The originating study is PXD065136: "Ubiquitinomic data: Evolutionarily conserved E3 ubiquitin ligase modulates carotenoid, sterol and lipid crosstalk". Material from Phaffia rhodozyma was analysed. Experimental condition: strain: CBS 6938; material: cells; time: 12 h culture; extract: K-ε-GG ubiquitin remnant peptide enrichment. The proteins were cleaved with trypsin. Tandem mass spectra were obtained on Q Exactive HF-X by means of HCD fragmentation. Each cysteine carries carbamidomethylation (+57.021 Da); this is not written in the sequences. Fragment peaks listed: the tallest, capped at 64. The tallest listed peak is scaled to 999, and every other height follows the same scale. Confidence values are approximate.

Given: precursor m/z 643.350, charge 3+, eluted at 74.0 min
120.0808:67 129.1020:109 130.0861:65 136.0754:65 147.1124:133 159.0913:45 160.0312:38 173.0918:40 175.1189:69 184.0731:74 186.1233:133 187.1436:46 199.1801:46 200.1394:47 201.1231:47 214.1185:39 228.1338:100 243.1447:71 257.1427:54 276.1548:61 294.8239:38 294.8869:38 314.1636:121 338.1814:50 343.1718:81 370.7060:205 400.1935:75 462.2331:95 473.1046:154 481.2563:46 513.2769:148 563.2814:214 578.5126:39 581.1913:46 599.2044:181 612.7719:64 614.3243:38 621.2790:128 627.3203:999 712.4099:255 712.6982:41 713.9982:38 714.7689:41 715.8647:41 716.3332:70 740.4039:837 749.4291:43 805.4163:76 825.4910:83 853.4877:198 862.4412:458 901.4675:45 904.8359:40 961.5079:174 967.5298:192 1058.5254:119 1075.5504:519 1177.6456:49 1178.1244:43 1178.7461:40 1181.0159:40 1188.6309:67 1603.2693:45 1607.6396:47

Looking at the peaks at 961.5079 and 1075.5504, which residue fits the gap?
Observed 114.0425, residue mass 114.0429, matched to asparagine (N).

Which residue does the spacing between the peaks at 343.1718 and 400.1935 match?
The observed gap, 57.0217, agrees with the residue mass of glycine (G), 57.0215.

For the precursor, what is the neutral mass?
It comes to 1927.028 Da, via (m/z − 1.00728) × 3.

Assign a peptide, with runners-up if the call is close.
RADGINLINVGK[GG]TWEK
Conf.: near certain
Not ruled out: none

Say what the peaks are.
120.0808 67 ?
129.1020 109 y(1)-H2O
130.0861 65 y(1)-NH3
136.0754 65 ?
147.1124 133 y(1)
159.0913 45 imm W
160.0312 38 ?
173.0918 40 ?
175.1189 69 ?
184.0731 74 ?
186.1233 133 int(NV-CO)
187.1436 46 ?
199.1801 46 ?
200.1394 47 int(IN-CO)
201.1231 47 ?
214.1185 39 int(NV)
228.1338 100 int(IN)
243.1447 71 ?
257.1427 54 b(5)++
276.1548 61 y(2)
294.8239 38 ?
294.8869 38 ?
314.1636 121 b(6)++
338.1814 50 ?
343.1718 81 b(3)
370.7060 205 b(7)++
400.1935 75 b(4)
462.2331 95 y(3)
473.1046 154 ?
481.2563 46 y(7)++
513.2769 148 b(5)
563.2814 214 y(4)
578.5126 39 ?
581.1913 46 ?
599.2044 181 ?
612.7719 64 ?
614.3243 38 ?
621.2790 128 ?
627.3203 999 b(6)
712.4099 255 a(7)
712.6982 41 ?
713.9982 38 ?
714.7689 41 ?
715.8647 41 ?
716.3332 70 ?
740.4039 837 b(7)
749.4291 43 ?
805.4163 76 y(5)
825.4910 83 a(8)
853.4877 198 b(8)
862.4412 458 y(6)
901.4675 45 ?
904.8359 40 ?
961.5079 174 y(7)
967.5298 192 b(9)
1058.5254 119 y(8)-NH3
1075.5504 519 y(8)
1177.6456 49 ?
1178.1244 43 ?
1178.7461 40 ?
1181.0159 40 ?
1188.6309 67 y(9)
1603.2693 45 ?
1607.6396 47 ?